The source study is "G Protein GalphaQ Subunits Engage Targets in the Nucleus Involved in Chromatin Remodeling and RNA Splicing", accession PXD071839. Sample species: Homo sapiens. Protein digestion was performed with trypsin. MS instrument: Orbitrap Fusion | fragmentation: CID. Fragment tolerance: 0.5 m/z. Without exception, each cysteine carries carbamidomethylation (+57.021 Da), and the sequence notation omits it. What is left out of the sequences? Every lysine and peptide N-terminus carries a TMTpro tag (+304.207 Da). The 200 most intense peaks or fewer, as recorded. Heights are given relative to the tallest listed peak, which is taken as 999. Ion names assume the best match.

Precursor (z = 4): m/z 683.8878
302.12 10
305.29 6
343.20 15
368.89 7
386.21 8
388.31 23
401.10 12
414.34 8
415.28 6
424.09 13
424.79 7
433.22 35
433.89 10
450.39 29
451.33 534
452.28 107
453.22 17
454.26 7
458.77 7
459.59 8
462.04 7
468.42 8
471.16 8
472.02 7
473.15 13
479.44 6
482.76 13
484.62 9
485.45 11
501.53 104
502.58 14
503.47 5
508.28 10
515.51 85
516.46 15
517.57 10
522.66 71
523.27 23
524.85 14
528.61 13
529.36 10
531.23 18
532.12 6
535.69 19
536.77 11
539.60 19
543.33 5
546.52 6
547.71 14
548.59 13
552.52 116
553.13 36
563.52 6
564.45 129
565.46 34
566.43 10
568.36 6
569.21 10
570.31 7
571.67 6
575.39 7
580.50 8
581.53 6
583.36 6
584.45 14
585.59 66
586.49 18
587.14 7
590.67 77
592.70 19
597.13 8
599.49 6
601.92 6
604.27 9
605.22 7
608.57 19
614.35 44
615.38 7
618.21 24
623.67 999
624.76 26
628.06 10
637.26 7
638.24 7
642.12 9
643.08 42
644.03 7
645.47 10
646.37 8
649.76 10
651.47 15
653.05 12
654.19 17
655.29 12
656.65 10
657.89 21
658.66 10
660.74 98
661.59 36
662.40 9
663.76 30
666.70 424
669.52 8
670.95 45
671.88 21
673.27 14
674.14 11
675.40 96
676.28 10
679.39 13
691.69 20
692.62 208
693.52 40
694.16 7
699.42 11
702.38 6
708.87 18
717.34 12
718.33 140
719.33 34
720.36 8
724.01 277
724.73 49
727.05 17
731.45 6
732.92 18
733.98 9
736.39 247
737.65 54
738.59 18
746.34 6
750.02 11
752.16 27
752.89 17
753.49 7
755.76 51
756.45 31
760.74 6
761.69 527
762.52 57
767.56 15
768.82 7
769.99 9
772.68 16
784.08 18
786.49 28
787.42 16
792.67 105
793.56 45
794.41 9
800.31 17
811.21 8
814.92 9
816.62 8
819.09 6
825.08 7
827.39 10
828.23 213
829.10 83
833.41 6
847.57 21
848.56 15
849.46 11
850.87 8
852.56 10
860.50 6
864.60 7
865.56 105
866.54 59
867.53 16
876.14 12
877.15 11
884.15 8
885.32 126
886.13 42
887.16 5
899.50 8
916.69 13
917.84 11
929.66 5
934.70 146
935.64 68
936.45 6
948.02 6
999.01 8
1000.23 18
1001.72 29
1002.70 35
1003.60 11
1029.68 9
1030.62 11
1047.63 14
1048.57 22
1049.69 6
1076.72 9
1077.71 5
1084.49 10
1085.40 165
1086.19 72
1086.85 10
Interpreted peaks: y1 = 451.33 | y4 or b8++ = 736.39 | b10++ = 828.23 | b7++ = 692.62 | b15++ = 1085.40 | b12++ = 934.70 | y2 = 564.45 | b11++ = 885.32 | y5 = 865.56 | b9++ = 792.67 | y10++ = 675.40 | y2 isotope = 565.46 | y5-H2O = 847.57
Leading candidate: M(+15.99)KGEVDVSLANVEGDLK
ID confidence: almost certain, 99%
PTMs: oxidation on M1
Calculated mass: 2731.5248 Da
Mass error: -1.0 ppm
Intensity explained: 27%
Bond coverage: 7 of 16
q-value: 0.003
From protein: Neuroblast differentiation-associated protein AHNAK (AHNAK, Q09666)
Position in protein: 3233-3249
Taxon: Homo sapiens